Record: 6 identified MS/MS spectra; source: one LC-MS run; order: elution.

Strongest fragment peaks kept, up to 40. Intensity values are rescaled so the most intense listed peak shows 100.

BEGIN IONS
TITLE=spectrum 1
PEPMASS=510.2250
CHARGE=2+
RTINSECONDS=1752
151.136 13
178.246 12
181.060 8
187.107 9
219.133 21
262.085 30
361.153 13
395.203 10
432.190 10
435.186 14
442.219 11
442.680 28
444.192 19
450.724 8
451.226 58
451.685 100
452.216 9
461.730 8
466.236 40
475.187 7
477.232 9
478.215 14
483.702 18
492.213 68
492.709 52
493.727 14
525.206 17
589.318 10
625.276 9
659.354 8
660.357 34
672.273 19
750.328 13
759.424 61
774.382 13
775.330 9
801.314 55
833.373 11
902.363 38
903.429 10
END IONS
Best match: NHSADFETV
Probability correct: 0.99
Elemental formula: C43H62N12O17
Error: -0.1 ppm
Neutral mass: 1018.435 Da
Order not fixed by the main ion series: N1-D5
Fragment assignments: 451.685 -> b8 2+; 801.314 -> b7; 902.363 -> b8; 442.680 -> b8-H2O 2+; 219.133 -> y2; 672.273 -> b6; 525.206 -> b5; 750.328 -> y7-H2O; 477.232 -> y4-H2O

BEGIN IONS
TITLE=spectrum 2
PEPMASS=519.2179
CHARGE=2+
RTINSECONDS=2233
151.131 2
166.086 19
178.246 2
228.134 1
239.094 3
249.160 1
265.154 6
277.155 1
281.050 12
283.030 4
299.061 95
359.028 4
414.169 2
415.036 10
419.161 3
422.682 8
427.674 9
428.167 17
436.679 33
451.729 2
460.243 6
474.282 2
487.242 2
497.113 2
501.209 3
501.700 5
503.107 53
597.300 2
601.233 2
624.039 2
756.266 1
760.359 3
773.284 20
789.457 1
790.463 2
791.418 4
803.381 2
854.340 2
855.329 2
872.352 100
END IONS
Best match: FHDNSGDVF
Probability correct: 0.90
Elemental formula: C46H60N12O16
Error: -3.6 ppm
Neutral mass: 1036.421 Da
Order not fixed by the main ion series: F1-S5, G6-D7
Fragment assignments: 872.352 -> b8; 436.679 -> b8 2+; 773.284 -> b7; 166.086 -> y1; 428.167 -> b8-NH3 2+; 427.674 -> b8-H2O 2+; 265.154 -> y2; 855.329 -> b8-NH3; 854.340 -> b8-H2O; 601.233 -> b5

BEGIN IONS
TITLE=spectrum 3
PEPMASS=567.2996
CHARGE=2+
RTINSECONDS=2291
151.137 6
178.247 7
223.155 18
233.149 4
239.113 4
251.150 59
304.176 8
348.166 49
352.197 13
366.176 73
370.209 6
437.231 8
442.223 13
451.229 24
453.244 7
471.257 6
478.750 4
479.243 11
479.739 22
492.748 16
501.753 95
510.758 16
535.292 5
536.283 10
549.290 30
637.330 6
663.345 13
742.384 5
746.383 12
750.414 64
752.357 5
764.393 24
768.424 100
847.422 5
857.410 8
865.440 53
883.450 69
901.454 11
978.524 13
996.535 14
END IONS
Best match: HLDPSLTHTI
Probability correct: 0.99
Elemental formula: C50H80N14O16
Error: -2.7 ppm
Neutral mass: 1132.585 Da
Order not fixed by the main ion series: P4-L6
Fragment assignments: 768.424 -> y7; 501.753 -> b9 2+; 366.176 -> b3; 883.450 -> y8; 750.414 -> y7-H2O; 251.150 -> b2; 865.440 -> y8-H2O; 348.166 -> b3-H2O; 451.229 -> b8 2+; 764.393 -> b7; 223.155 -> a2; 492.748 -> b9-H2O 2+; 996.535 -> y9; 352.197 -> y3-H2O; 663.345 -> b6; 978.524 -> y9-H2O; 746.383 -> b7-H2O; 901.454 -> b8; 536.283 -> int(PSLTH); 453.244 -> y4-H2O; 370.209 -> y3; 637.330 -> int(PSLTHT); 471.257 -> y4; 239.113 -> int(TH); 233.149 -> y2

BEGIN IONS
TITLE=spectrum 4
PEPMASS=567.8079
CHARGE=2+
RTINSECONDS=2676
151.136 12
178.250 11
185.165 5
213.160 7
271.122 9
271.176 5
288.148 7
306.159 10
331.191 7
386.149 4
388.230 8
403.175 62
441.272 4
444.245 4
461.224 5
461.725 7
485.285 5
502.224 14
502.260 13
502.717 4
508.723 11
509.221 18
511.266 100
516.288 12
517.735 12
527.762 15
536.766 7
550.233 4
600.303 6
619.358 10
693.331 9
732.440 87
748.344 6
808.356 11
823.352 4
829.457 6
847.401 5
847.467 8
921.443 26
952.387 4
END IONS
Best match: MRDPTFVRL
Probability correct: 0.99
Elemental formula: C50H83N15O13S
Error: -0.3 ppm
Neutral mass: 1133.601 Da
Order not fixed by the main ion series: M1-R2, P4-F6, V7-R8
Fragment assignments: 732.440 -> y6; 403.175 -> b3; 502.260 -> b8 2+; 271.122 -> b2-NH3; 847.467 -> y7; 288.148 -> b2; 748.344 -> b6; 829.457 -> y7-H2O; 271.176 -> y2-NH3; 386.149 -> b3-NH3

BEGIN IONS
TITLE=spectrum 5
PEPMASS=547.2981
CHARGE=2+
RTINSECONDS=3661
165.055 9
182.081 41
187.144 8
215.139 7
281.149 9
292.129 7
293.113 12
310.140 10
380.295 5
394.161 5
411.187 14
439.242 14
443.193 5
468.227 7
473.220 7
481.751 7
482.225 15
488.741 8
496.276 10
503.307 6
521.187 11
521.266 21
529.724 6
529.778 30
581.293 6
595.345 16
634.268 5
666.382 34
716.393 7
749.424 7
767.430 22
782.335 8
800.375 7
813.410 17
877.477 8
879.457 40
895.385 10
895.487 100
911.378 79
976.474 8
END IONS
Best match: TLYDIRAEL
Probability correct: 0.90
Elemental formula: C49H80N12O16
Error: +0.1 ppm
Neutral mass: 1092.582 Da
Order not fixed by the main ion series: T1-L2, D4-E8
Fragment assignments: 879.457 -> y7; 187.144 -> a2; 716.393 -> y6; 481.751 -> b8 2+; 215.139 -> b2

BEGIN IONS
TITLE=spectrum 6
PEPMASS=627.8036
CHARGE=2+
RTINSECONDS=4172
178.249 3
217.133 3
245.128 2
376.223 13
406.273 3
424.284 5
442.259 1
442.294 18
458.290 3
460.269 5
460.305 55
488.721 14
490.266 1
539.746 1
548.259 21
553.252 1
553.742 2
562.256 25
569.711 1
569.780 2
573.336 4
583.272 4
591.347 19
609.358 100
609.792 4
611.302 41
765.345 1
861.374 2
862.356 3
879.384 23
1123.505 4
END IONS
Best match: FPTGSSSTNPFL
Probability correct: 0.90
Elemental formula: C57H83N13O19
Error: -0.1 ppm
Neutral mass: 1253.593 Da
Order not fixed by the main ion series: F1-P2, T3-T8, P10-F11
Fragment assignments: 879.384 -> b9; 376.223 -> y3; 1123.505 -> b11; 217.133 -> a2; 862.356 -> b9-NH3; 861.374 -> b9-H2O; 245.128 -> b2; 490.266 -> y4; 765.345 -> b8

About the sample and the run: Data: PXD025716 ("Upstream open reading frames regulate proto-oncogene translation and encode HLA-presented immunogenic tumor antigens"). The sample was obtained from Homo sapiens. Conditions of this sample: material: CD34-enriched hematopoietic progenitor cells from mobilized blood; clinical group: benign (no hematological malignancy); extract: HLA class I peptides (W6/32 immunoaffinity); method: nano-LC-MS/MS, Orbitrap Fusion Lumos, CID, positive. Measurement was carried out with no protease digestion. Fragmentation was carried out by CID.